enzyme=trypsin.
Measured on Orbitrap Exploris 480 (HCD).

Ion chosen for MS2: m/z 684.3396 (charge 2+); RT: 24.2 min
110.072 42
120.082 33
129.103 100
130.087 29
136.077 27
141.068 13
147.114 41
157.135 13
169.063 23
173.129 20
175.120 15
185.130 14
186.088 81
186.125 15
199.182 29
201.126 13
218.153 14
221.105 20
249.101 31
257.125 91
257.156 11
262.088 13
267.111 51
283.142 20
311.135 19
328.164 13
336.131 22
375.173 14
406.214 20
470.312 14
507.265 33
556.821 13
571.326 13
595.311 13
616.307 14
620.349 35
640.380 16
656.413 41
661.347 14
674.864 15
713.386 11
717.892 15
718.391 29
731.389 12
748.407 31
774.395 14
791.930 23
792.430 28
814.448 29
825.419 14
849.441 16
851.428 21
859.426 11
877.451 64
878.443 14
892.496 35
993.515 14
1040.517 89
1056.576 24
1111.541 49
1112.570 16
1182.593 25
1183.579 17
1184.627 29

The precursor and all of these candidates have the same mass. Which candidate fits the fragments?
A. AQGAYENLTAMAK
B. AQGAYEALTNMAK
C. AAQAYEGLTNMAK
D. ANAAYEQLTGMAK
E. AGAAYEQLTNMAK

D - ANAAYEQLTGMAK. A count of matched b and y ions gives 8 for A, 8 for B, 2 for C, 13 for D and 2 for E.

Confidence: 99%
Marked peaks: 129.103 (y1-H2O); 257.125 (b3); 1040.517 (y9); 186.088 (b2); 877.451 (y8); 1111.541 (y10); 147.114 (y1); 620.349 (y6); 507.265 (y5); 748.407 (y7); 130.087 (y1-NH3); 136.077 (Imm-Y); 1182.593 (y11); 169.063 (b2-NH3); 406.214 (y4); 311.135 (b4-NH3); 218.153 (y2); 201.126 (y2-NH3); 328.164 (b4); 731.389 (y7-NH3)